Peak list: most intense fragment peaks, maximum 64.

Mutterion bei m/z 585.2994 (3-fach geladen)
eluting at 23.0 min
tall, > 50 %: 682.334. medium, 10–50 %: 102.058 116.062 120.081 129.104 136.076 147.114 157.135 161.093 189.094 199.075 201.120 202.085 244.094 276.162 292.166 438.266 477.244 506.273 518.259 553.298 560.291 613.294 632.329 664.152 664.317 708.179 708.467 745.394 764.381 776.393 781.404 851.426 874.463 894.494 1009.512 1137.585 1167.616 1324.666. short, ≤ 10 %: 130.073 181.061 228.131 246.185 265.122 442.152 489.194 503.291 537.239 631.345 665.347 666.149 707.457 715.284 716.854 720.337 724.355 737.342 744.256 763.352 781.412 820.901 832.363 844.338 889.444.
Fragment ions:
  147.114 y1 +K
  246.185 y2 +V
  764.381 y7
  851.426 y8 +S
  1009.512 y10 +AS
  820.901 y16(2+)
  745.394 b7
  129.104 y1-H2O
  157.135 a2
  120.081 immonium F
Matches:
1. LADKAVM(+15.99)ASSGFQADVK (good, 90%)
Monoisotopic mass: 1752.8716 Da; Explained intensity: 18%; Measured neutral mass: 1752.876 Da; Residues whose order the peaks leave open: A2-M7, A8-S9, G11-D15

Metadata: The biological source of the sample is Cucumis melo var. momordica. The study characterises the proteome of extracellular vesicles isolated from melon phloem sap and asks how it changes in response to aphid infestation. Vesicle samples from aphid-infested and non-infested plants were analysed; each run holds two pooled samples, with two runs per condition. Conditions of this sample: material: phloem sap extracellular vesicles. The protease used was trypsin. Spectra from TripleTOF 5600.